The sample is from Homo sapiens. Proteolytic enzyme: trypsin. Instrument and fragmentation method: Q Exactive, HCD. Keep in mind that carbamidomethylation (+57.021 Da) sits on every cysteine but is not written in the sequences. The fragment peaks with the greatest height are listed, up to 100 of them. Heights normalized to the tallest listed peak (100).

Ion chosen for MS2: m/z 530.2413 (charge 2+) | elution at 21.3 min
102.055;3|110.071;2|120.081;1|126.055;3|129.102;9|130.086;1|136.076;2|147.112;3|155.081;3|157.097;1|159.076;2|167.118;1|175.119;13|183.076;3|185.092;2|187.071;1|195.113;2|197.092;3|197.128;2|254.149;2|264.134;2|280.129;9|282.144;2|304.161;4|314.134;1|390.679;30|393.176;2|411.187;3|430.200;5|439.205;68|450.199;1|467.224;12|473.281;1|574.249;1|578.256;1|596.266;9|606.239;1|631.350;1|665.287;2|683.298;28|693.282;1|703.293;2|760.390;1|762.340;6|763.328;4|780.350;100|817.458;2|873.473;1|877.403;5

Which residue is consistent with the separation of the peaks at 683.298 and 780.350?
Measured gap 97.052 versus residue mass 97.053: a match to proline (P).

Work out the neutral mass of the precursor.
Subtract 1.00728 from the m/z and multiply the result by 2: 1058.468 Da.

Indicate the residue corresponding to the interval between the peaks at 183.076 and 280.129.
The step is 97.053; proline (P) has residue mass 97.053 and matches it.

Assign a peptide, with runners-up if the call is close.
[Gln->pyro-Glu]-QAPPSEYER, confident

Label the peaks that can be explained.
102.06 [immonium E] | 136.08 [immonium Y] | 155.08 [a2] | 157.10 [int(PS-CO)] | 167.12 [int(PP-CO)] | 175.12 [y1] | 183.08 [b2] | 185.09 [int(PS)] | 195.11 [int(PP)] | 264.13 [int(PPS-H2O)] | 280.13 [b3] | 282.14 [int(PPS)] | 304.16 [y2] | 314.13 [int(PSE)] | 390.68 [y6^2] | 411.19 [int(PPSE)] | 430.20 [y7-H2O^2] | 439.21 [y7^2] | 450.20 [y3-NH3] | 467.22 [y3] | 574.25 [int(PPSEY)] | 578.26 [y4-H2O] | 596.27 [y4] | 606.24 [int(PSEYE)] | 665.29 [y5-H2O] | 683.30 [y5] | 703.29 [int(PPSEYE)] | 762.34 [y6-H2O] | 763.33 [y6-NH3] | 780.35 [y6] | 877.40 [y7]